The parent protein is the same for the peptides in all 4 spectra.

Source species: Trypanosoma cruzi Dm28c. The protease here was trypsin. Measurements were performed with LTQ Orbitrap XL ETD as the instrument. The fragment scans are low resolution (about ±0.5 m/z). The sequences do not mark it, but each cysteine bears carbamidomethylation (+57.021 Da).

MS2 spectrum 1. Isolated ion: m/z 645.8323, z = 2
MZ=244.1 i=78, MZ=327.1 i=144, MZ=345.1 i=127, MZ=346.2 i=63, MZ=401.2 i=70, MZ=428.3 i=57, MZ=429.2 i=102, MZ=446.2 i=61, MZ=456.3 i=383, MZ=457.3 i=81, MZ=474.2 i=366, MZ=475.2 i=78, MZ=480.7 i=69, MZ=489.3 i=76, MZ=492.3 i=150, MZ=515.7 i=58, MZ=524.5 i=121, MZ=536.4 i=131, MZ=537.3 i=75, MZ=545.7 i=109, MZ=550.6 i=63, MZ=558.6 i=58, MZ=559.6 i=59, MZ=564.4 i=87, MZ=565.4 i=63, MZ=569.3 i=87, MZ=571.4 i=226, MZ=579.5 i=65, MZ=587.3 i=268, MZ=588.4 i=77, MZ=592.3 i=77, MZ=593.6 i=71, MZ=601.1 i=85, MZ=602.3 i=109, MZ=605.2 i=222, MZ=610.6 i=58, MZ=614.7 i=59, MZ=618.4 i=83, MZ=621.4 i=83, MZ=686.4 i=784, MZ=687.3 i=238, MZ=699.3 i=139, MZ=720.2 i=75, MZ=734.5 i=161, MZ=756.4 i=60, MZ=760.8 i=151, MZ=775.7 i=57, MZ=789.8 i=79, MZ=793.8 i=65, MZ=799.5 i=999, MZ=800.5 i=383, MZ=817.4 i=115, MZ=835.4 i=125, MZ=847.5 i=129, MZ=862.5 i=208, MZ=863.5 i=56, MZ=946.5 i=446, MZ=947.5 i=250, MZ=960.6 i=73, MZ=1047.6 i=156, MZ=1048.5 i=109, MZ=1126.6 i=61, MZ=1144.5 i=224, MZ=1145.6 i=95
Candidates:
  DGATFLDDPVIK (prob. 0.99)
Peak assignments: y4+ = 456.3; y5+ = 571.4; y6+ = 686.4; y7+ = 799.5; y8+ = 946.5; y9+ = 1047.6; y9++ = 524.5; b3+ = 244.1; b4+ = 345.1; b5+ = 492.3; b6+ = 605.2; b7+ = 720.2; b8+ = 835.4; b11+ = 1144.5; b4-H2O+ = 327.1; b6-H2O+ = 587.3; b8-H2O+ = 817.4; b11-H2O+ = 1126.6; b5-H2O+ or y8++ = 474.2; y4+ 13C = 457.3; y6+ 13C = 687.3; y7+ 13C = 800.5; y8+ 13C = 947.5; y9+ 13C = 1048.5; b11+ 13C = 1145.6

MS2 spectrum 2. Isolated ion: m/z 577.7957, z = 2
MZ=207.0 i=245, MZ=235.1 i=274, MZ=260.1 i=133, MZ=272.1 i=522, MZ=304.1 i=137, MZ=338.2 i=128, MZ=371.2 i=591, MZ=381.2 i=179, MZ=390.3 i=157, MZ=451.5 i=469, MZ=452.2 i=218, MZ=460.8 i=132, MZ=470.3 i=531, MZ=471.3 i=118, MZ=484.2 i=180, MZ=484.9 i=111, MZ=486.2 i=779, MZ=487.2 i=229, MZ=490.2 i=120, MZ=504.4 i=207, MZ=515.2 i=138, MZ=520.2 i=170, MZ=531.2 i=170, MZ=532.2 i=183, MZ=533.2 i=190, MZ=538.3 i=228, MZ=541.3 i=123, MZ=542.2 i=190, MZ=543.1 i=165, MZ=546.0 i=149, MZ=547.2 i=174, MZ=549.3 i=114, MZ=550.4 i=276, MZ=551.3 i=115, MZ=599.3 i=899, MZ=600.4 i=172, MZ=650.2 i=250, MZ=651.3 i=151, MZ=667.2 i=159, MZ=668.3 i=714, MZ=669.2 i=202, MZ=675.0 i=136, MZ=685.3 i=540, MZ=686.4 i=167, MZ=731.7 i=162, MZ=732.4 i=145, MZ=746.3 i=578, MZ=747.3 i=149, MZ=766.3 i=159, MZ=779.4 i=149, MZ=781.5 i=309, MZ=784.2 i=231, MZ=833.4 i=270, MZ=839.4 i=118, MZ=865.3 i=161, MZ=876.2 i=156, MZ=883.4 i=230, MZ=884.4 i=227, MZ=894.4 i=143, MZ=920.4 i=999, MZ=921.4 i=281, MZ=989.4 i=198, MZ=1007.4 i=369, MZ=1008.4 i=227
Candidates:
  YASSFEVVPR (prob. 0.99)
Peak assignments: y2+ = 272.1; y3+ = 371.2; y4+ = 470.3; y5+ = 599.3; y6+ = 746.3; y7+ = 833.4; y8+ = 920.4; y8++ = 460.8; b2+ = 235.1; b6+ = 685.3; b8+ = 883.4; y4-H2O+ = 452.2; b3-H2O+ = 304.1; b5-H2O+ = 538.3; b6-H2O+ = 667.2; b7-H2O+ = 766.3; a2+ = 207.0; a4+ = 381.2; y4+ 13C = 471.3; y5+ 13C = 600.4; b6+ 13C = 686.4; y6+ 13C = 747.3; y8+ 13C = 921.4

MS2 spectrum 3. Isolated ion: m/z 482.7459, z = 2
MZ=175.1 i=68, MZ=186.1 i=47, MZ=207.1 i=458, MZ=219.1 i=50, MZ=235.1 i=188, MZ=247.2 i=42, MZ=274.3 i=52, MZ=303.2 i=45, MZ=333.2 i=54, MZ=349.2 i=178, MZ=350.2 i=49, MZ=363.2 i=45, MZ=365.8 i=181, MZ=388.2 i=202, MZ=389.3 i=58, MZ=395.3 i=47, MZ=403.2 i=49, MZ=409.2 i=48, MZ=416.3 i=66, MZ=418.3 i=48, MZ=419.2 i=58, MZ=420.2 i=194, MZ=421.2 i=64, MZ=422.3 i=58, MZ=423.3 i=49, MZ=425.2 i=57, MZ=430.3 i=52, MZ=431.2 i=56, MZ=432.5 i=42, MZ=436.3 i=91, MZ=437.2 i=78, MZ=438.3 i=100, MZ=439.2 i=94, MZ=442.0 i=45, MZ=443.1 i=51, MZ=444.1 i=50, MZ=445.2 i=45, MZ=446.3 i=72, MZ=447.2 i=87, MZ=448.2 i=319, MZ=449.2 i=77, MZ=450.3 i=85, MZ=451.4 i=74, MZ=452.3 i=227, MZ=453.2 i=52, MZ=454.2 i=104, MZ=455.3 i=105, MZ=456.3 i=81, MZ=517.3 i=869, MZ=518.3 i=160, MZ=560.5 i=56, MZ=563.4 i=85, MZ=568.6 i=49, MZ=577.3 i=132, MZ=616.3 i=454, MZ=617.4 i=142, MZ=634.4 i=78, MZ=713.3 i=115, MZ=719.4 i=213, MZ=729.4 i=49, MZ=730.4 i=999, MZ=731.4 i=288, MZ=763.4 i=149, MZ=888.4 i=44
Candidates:
  SFNVENVR (prob. 0.99)
Peak assignments: y1+ = 175.1; y2+ = 274.3; y3+ = 388.2; y4+ = 517.3; y5+ = 616.3; y6+ = 730.4; y6++ = 365.8; b2+ = 235.1; b3+ = 349.2; b4+ = 448.2; b5+ = 577.3; y6-NH3+ = 713.3; b4-NH3+ = 431.2; a2+ = 207.1; a4+ = 420.2; b3+ 13C = 350.2; y3+ 13C = 389.3; b4+ 13C = 449.2; y4+ 13C = 518.3; y5+ 13C = 617.4; y6+ 13C = 731.4

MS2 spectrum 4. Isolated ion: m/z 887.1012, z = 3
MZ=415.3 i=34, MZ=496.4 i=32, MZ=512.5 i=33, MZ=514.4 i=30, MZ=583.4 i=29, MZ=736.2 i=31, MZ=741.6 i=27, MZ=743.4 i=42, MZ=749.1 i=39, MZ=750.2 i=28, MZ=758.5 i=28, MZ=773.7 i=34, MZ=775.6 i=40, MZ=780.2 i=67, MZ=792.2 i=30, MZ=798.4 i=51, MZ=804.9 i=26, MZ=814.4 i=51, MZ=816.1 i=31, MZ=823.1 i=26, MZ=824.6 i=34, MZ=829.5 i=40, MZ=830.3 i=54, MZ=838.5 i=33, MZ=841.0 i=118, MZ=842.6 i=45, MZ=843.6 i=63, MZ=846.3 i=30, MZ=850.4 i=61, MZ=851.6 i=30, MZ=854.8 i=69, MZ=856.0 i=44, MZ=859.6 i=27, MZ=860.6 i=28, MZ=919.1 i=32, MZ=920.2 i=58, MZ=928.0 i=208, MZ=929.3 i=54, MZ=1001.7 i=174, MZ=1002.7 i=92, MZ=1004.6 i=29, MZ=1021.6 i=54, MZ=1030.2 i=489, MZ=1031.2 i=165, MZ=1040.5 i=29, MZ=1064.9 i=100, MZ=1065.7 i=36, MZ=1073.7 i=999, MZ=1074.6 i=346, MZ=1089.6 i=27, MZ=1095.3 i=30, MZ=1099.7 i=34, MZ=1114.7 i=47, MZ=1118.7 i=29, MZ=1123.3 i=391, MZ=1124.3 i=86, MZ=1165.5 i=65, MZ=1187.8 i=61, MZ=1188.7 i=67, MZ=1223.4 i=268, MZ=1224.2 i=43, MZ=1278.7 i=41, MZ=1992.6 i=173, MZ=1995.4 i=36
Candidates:
  TLAEVSGFNGTDVVTQLEVDHNADK (prob. 0.99)
Peak assignments: y7+ = 798.4; y9+ = 1040.5; y15++ = 842.6; y17++ = 928.0; y18++ = 1001.7; y19++ = 1030.2; y20++ = 1073.7; y21++ = 1123.3; y22++ = 1187.8; y23++ = 1223.4; b4+ = 415.3; b5+ = 514.4; b5-H2O+ = 496.4; b6-H2O+ = 583.4; y20-H2O++ or y20-NH3++ = 1064.9

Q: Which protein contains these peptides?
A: CCT-theta (TCDM_05987, V5BD32).

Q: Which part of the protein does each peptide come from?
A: DGATFLDDPVIK (14-25), SFNVENVR (191-198), YASSFEVVPR (436-445), TLAEVSGFNGTDVVTQLEVDHNADK (446-470).

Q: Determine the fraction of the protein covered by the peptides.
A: They cover 10% of the protein, 55 of its 537 residues.